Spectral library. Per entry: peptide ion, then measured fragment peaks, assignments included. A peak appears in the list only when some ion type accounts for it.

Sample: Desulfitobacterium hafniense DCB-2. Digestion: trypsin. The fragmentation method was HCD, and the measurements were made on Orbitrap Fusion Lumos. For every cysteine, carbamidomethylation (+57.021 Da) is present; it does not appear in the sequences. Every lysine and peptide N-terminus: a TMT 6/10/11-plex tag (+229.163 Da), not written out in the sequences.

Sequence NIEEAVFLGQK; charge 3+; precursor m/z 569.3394
102.056=9 "imm E"
120.082=100 "imm F"
230.172=88 "tag ion"
376.279=63 "y1"
457.302=11 "b2"
487.313=9 "y2-17"
504.339=13 "y2"
544.334=6 "y3-17"
561.361=58 "y3"
586.345=14 "b3"
674.446=13 "y4"
715.388=37 "b4"
786.426=64 "b5"
821.516=7 "y5"
885.495=33 "b6"
1032.565=9 "b7"
Chance of being right: 0.98

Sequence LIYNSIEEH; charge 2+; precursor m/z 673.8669
102.056=9 "imm E"
110.072=83 "imm H"
136.077=26 "imm Y"
156.078=100 "y1"
230.172=89 "tag ion"
267.111=33 "y2-18"
278.116=6 "int. YN"
285.121=9 "y2"
315.262=18 "a1"
343.257=39 "b1"
396.154=11 "y3-18"
414.165=5 "y3"
428.347=9 "a2"
456.342=49 "b2"
619.407=38 "b3"
705.456=7 "a4"
733.450=47 "b4"
792.488=17 "a5"
802.472=22 "b5-18"
820.484=56 "b5"
905.575=7 "a6"
915.556=6 "b6-18"
933.569=15 "b6"
1034.616=6 "a7"
1062.611=23 "b7"
1191.654=5 "b8"
Chance of being right: 0.99